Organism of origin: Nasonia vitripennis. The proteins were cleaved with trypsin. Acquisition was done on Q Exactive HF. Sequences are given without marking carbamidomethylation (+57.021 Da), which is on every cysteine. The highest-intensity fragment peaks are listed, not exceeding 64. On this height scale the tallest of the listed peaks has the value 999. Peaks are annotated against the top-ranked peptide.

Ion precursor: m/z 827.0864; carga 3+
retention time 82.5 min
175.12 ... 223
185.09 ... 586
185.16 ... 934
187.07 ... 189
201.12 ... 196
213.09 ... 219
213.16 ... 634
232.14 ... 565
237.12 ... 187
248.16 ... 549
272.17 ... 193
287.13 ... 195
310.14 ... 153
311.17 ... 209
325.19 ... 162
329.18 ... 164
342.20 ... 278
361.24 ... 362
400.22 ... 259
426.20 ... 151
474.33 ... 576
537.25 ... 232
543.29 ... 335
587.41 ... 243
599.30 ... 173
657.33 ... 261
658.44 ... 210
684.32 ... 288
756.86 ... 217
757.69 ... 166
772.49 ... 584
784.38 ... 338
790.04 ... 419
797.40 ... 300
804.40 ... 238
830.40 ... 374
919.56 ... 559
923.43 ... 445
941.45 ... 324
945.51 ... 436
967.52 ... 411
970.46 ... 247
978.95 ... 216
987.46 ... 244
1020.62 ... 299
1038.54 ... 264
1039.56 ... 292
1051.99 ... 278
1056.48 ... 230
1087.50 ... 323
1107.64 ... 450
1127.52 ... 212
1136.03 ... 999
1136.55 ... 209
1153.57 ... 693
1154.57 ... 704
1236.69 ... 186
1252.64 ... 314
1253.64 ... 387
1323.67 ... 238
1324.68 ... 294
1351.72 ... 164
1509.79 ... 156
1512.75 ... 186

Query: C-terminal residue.
K, lysine.

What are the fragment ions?
185.16 (a2) | 213.16 (b2) | 772.49 (y7) | 474.33 (y4) | 919.56 (y8) | 248.16 (y2) | 1107.64 (y10) | 361.24 (y3) | 784.38 (b8) | 342.20 (b3) | 970.46 (b9) | 587.41 (y5) | 658.44 (y6) | 1236.69 (y11) | 599.30 (b6) | 1351.72 (y12) | 1509.79 (y14)

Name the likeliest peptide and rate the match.
LVEAGEGQWGTDESTFNAILITK (prob. 99%)
Probably mixed in: ISQAVDAGIIFSTDSK [z=2] - 201.12 (b2) | 329.18 (b3) | 400.22 (b4) | 537.25 (y5) | 684.32 (y6) | 797.40 (y7) | 1038.54 (y10) | 1153.57 (y11) | 1252.64 (y12) | 1323.67 (y13)